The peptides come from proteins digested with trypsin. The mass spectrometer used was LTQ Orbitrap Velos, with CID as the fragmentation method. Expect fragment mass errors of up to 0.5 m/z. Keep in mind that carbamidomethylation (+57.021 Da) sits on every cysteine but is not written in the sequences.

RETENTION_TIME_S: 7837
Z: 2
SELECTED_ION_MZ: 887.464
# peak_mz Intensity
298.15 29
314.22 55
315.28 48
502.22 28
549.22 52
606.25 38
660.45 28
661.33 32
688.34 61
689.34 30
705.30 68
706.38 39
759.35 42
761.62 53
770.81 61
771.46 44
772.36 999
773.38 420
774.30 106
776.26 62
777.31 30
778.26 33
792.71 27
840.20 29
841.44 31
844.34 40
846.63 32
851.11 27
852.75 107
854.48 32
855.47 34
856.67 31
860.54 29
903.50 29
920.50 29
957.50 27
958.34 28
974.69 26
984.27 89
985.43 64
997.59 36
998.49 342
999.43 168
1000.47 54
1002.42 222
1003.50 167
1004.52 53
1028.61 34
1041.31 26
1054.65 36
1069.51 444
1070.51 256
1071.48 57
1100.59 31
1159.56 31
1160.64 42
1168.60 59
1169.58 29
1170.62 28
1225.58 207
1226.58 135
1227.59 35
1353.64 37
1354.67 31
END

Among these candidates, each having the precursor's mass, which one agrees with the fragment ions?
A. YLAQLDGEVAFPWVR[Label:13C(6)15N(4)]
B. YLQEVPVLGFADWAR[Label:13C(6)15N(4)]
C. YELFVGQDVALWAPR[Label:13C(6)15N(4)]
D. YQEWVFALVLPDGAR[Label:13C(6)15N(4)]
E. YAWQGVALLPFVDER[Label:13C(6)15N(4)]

E
b and y ion matches: 2 for A, 1 for B, 0 for C, 2 for D and 13 for E.

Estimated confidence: confident, 99%
What each peak is:
314.22,y2+
549.22,b4+
606.25,b5+
688.34,b6-NH3+
689.34,b6-NH3+ isotope
705.30,b6+
706.38,b6+ isotope
759.35,b7-NH3+
772.36,y6+
773.38,y6+ isotope
776.26,b7+
777.31,b7+ isotope
998.49,y8+
999.43,y8+ isotope
1002.42,b9+
1003.50,b9+ isotope
1069.51,y9+
1070.51,y9+ isotope
1168.60,y10+
1169.58,y10+ isotope
1225.58,y11+
1226.58,y11+ isotope
1353.64,y12+
1354.67,y12+ isotope